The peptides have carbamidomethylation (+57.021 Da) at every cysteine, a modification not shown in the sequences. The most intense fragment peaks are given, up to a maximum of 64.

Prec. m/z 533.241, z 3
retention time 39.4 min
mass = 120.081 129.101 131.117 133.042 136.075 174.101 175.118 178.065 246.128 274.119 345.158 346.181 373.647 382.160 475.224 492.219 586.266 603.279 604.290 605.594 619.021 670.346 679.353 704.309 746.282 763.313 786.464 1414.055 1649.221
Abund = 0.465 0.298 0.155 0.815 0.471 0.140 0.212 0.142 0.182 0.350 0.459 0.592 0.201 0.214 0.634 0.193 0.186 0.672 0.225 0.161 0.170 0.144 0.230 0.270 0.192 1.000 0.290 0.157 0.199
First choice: CLAFETLCQEGNR, probability 99%
Formula: C65H104N20O23S2; Calculated mass: 1596.7025 Da; Bonds covered: 7 of 12; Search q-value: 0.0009; Protein: Cell division cycle protein 23 homolog (mat-3, Q19294); Protein positions: 603-615; Taxon: Caenorhabditis elegans; Precursor neutral mass: 1596.701 Da; Order not shown by the fragments: C1-L2, F4-L7, G11-N12
Peak assignments: {"763.313": "y6", "133.042": "a1", "603.279": "y5", "475.224": "y4", "346.181": "y3", "120.081": "Imm-F", "345.158": "b3", "274.119": "b2", "704.309": "b6-H2O", "382.160": "y6++", "175.118": "y1", "373.647": "y6-NH3++", "746.282": "y6-NH3", "246.128": "a2"}

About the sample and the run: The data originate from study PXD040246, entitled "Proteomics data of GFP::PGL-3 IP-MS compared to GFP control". The biological material was derived from Caenorhabditis elegans. Recorded for this sample: material: embryos; treatment: heat stress (26 °C); extract: GFP-Trap immunoprecipitation. The protease here was trypsin. Fragment spectra were generated by HCD and measured on Orbitrap Exploris 480.